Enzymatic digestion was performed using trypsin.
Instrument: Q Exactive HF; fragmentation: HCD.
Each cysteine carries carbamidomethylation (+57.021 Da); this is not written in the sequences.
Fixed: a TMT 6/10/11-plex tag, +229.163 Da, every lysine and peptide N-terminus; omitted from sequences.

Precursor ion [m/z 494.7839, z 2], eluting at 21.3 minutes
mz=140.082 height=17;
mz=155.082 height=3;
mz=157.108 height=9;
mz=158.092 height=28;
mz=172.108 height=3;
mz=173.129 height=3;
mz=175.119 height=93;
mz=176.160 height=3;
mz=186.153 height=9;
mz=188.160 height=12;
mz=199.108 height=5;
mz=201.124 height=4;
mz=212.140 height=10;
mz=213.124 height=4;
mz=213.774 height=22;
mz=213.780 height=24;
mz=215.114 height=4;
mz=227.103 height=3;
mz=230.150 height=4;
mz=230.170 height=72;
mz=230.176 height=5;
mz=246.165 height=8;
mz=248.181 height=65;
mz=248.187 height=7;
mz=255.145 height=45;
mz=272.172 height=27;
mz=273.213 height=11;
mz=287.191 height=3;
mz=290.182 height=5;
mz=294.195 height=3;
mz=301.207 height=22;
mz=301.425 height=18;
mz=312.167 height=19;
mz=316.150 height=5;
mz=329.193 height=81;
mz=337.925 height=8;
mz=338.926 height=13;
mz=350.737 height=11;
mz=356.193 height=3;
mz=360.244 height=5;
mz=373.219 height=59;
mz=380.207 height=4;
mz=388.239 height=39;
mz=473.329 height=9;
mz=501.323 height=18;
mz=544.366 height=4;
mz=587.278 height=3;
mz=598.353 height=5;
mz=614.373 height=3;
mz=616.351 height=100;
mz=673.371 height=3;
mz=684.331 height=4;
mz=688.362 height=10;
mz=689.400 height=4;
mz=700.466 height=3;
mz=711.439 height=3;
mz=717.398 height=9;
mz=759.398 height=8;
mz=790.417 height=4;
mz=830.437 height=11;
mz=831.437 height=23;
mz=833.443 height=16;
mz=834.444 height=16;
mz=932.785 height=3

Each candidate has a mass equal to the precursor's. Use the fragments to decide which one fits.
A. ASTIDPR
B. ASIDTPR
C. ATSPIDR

B = ASIDTPR.

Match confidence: very strong
Explained peaks:
157.108,y1-H2O
158.092,y1-NH3
173.129,internal-SI-CO
175.119,y1
199.108,internal-TP
201.124,internal-SI
230.170,cleaved tag
255.145,y2-NH3
272.172,y2
273.213,a1
301.207,b1
316.150,internal-SID
356.193,y3-NH3
360.244,a2
373.219,y3
388.239,b2
473.329,a3
501.323,b3
616.351,b4
688.362,y6
689.400,a5
717.398,b5